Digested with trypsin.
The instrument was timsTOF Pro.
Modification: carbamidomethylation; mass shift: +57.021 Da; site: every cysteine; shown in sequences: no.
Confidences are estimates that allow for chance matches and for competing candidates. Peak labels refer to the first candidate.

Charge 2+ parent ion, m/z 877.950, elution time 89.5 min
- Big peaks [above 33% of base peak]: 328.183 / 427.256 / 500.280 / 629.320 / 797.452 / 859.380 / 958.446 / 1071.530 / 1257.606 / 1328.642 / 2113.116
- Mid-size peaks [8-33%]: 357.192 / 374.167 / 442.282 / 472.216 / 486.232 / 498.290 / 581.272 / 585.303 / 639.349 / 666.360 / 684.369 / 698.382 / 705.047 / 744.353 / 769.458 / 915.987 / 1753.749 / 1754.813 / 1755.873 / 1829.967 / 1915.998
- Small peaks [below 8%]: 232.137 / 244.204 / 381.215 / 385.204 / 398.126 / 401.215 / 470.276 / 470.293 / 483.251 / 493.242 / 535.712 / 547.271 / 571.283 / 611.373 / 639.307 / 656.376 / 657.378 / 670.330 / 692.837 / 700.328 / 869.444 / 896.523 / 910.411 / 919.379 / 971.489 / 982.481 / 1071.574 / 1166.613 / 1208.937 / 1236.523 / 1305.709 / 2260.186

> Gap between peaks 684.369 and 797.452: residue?
The separation is 113.083, consistent with leucine or isoleucine (L/I) at residue mass 113.084.

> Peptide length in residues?
Peptide length = 15 residues.

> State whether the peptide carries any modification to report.
No, none to report.

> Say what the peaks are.
500.280  y4
629.320  y5
744.353  y6
859.380  y7
958.446  y8
1071.530  y9
1257.606  y10
1328.642  y11
328.183  b3
427.256  b4
498.290  b5
684.369  b6
797.452  b7
896.523  b8
483.251  y4-NH3
666.360  b6-H2O
470.293  a5
656.376  a6
769.458  a7
869.444  prec-NH3++
357.192  VAW internal
470.276  LVAW internal

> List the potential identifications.
- DVLVAWLVDDEPVER: near certain, 99%

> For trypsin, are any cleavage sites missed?
No site was missed.

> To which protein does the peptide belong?
Ig-like domain-containing protein (A0A8C7NK04, Oncorhynchus mykiss), residues 468 to 482; it is shared, with other genes numbering 1.